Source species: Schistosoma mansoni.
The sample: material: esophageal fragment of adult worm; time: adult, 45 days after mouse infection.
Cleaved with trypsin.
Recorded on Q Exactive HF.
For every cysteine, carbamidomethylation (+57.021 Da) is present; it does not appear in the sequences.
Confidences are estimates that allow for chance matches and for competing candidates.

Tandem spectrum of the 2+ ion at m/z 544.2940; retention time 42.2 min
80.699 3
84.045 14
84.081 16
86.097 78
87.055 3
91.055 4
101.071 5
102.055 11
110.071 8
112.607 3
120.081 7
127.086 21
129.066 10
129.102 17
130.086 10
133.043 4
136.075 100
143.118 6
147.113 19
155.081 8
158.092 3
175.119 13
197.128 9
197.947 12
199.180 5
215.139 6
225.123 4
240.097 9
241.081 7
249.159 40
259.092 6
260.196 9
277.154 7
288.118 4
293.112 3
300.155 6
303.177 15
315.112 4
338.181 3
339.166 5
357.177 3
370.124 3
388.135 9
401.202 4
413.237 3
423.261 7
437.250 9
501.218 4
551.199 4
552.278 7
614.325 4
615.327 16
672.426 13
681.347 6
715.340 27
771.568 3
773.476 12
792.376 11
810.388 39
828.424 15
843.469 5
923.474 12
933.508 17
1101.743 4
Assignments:
147.113 y1
260.196 y2
672.426 y6
773.476 y7
933.508 y8
155.081 b2
315.112 b3
129.102 y1-H2O
130.086 y1-NH3
810.388 b8-H2O
127.086 a2
288.118 internal-TGE
300.155 internal-GEL
401.202 internal-TGEL
413.237 internal-GELL
84.045 imm E-H2O
84.081 imm K-NH3
86.097 imm L/I
102.055 imm E
133.043 imm C(cam)
Best hit: GPCTGELLIK (confident, 99%)
Formula: C47H82N12O15S
Precursor mass error: -0.8 ppm
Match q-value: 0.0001
From protein: Laminin subunit alpha-1 (A0A5K4FDV5)
Protein positions: 1862-1871
Organism: Schistosoma mansoni
Measured neutral mass: 1086.573 Da
Residues the ladder does not order: G1-P2, G5-L8